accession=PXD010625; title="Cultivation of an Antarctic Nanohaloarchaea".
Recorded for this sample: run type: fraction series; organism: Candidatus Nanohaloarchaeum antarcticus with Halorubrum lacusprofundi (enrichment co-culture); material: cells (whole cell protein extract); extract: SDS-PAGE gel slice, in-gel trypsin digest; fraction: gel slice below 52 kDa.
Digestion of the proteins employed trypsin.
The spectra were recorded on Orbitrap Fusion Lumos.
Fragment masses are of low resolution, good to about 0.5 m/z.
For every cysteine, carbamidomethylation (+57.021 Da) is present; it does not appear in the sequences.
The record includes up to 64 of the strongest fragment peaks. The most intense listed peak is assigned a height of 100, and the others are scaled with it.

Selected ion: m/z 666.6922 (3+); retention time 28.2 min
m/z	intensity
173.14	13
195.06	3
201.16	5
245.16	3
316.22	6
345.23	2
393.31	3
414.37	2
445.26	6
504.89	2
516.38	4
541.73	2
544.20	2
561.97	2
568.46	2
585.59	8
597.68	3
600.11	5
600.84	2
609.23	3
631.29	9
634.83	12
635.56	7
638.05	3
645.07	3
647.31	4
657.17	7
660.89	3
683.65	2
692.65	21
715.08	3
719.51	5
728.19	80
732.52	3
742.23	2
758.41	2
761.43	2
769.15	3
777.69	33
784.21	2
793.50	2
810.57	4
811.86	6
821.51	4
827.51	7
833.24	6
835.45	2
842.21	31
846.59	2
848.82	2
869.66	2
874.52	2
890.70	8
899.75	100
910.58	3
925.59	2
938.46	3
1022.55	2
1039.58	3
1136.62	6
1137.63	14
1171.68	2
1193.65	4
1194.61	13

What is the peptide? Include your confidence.
SLDEVADVSRVPQKEIGR - 99%

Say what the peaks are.
173.14 a(2) or y(3)^2+ | 201.16 b(2) | 316.22 b(3) | 345.23 y(3) | 445.26 b(4) | 544.20 b(5) | 634.83 b(12)^2+ or y(11)^2+ | 692.65 y(12)^2+ | 728.19 y(13)^2+ | 777.69 y(14)^2+ | 842.21 y(15)^2+ | 899.75 y(16)^2+ | 1171.68 b(11)

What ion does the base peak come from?
The annotation at m/z 899.75 is y(16)^2+, which stands for the last 16 residues (DEVADVSRVPQKEIGR), charge 2+.